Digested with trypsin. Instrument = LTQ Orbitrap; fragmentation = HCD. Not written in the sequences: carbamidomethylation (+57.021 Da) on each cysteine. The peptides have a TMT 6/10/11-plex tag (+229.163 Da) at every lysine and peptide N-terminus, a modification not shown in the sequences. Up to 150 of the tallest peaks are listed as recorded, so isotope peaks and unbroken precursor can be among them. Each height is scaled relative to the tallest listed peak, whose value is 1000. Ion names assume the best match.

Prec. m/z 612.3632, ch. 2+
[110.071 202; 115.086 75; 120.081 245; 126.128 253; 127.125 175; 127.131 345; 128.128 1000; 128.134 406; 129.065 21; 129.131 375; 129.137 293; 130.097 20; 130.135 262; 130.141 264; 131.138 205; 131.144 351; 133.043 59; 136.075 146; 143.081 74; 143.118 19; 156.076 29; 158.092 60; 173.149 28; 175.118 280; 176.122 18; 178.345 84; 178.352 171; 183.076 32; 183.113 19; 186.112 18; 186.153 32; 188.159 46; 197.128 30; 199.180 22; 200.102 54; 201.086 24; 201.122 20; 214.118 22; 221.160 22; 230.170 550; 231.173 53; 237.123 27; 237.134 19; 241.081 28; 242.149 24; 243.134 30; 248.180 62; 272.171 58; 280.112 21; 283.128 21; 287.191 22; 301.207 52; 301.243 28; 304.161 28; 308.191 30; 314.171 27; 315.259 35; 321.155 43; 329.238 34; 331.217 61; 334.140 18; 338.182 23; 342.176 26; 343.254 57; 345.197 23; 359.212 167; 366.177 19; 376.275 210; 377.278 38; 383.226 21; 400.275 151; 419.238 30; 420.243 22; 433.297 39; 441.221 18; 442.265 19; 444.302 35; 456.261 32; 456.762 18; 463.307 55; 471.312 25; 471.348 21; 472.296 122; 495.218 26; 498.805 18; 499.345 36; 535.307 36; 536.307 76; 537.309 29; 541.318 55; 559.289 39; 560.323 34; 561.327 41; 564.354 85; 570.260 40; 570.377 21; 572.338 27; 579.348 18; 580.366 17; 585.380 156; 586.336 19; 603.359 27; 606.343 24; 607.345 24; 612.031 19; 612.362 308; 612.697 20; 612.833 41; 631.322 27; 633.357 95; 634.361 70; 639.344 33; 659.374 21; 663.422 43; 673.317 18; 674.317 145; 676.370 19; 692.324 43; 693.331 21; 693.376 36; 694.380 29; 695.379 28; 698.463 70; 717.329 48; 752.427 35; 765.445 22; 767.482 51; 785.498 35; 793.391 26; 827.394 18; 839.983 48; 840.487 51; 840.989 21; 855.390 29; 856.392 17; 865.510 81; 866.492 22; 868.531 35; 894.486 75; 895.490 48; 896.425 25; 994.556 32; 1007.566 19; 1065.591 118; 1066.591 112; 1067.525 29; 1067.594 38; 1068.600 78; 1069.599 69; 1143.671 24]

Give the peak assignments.
y1+ +R 175.118
y2+ +Y 338.182
y5+ +IST 639.344
y6+ +I 752.427
y7+ +I 865.510
b1+ +E 359.212
b2+ +I 472.296
b3+ +I 585.380
b4+ +I 698.463
b5+ +S 785.498
y1-NH3+ 158.092
y2-NH3+ 321.155
b5-H2O+ 767.482
b6-H2O+ 868.531
a1+ 331.217
a2+ 444.302
parent-H2O++ 603.359
parent++ 612.362
Imm-Y 136.075
whole tag 230.170
tag reporter 126.128
tag reporter 127.125
tag reporter 127.131
tag reporter 128.128
tag reporter 128.134
tag reporter 129.131
tag reporter 129.137
tag reporter 130.135
tag reporter 130.141
tag reporter 131.138
tag reporter 131.144
y1+ M+1 176.122
whole tag M+1 231.173

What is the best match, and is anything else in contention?
EIIISTYR
How sure: confident

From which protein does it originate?
Paladin (Pald1, P70261, Mus musculus), residues 749 to 756.